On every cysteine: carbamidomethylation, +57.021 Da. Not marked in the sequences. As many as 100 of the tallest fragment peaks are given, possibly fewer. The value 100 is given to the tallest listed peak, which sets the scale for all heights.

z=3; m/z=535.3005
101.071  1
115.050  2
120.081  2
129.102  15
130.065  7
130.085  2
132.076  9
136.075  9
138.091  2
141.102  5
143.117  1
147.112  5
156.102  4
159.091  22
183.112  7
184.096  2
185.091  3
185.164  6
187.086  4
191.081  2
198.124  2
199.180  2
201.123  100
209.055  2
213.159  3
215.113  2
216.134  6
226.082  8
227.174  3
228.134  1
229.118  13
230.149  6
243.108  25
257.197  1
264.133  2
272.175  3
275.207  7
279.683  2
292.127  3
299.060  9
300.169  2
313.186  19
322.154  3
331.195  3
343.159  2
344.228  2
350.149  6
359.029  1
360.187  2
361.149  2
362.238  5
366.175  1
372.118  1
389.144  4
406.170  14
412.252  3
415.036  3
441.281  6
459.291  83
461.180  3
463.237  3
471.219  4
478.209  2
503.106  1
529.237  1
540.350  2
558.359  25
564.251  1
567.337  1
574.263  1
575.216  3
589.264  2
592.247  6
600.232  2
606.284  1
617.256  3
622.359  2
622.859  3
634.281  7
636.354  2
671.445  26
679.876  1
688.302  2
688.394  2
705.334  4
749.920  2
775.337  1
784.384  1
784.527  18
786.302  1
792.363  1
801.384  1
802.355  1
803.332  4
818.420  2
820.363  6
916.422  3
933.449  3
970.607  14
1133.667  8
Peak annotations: y1+ 147.112, y2+ 275.207, y3+ 362.238, y4+ 459.291, y4++ 230.149, y5+ 558.359, y5++ 279.683, y6+ 671.445, y7+ 784.527, y8+ 970.607, y9+ 1133.667, y9++ 567.337, y11++ 688.394, b2+ 229.118, b3+ 343.159, b4+ 471.219, b5+ 634.281, b6+ 820.363, b7+ 933.449, y1-H2O+ 129.102, y1-NH3+ 130.085, y2-H2O+ 257.197, y3-H2O+ 344.228, y4-H2O+ 441.281, y5-H2O+ 540.350, y10-H2O++ 622.359, y10-NH3++ 622.859, y11-NH3++ 679.876, b5-NH3+ 617.256, b6-H2O+ 802.355, b6-NH3+ 803.332, b7-NH3+ 916.422, a2+ 201.123, a5+ 606.284, a6+ 792.363, internal PS 185.091, internal IV-CO 185.164, internal SK-H2O 198.124, internal II-CO 199.180, internal IV 213.159, internal NQ-CO 215.113, internal SK 216.134, internal II 227.174, internal LN 228.134, internal NQ 243.108, internal QY-CO 264.133, internal WI-CO 272.175, internal QY 292.127, internal WI 300.169, internal PSK 313.186, internal YW-CO 322.154, internal YW 350.149, internal NQY 406.170, internal VPSK 412.252, internal QYW 478.209, internal NQYW 592.247, Q immonium 101.071, Y immonium 136.075, W immonium 159.091
Peptide call: DLNQYWIIVPSKK (99%)
Calculated monoisotopic mass: 1602.8770 Da
Precursor error: +1.7 ppm
Share of listed intensity explained: 82%
Bonds covered: 11 of 12
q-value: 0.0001
Protein match: Ricin B lectin domain-containing protein (AXG93_4079s1000, A0A176VUP4)
Measured neutral mass: 1602.880 Da
Residues whose order the peaks leave open: D1-L2

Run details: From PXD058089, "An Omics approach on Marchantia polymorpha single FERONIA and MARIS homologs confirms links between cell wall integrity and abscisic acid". Sample species: Marchantia polymorpha. Recorded for this sample: run type: fraction series; material: thallus with rhizoids; pooled conditions: Tak-1, Tak-2, Mpfer-1, Mpmri-1; extract: strong cation exchange fractionation; fraction: SCX fraction 6. Enzymatic digestion was performed using trypsin. Acquisition: HCD on Q Exactive Plus.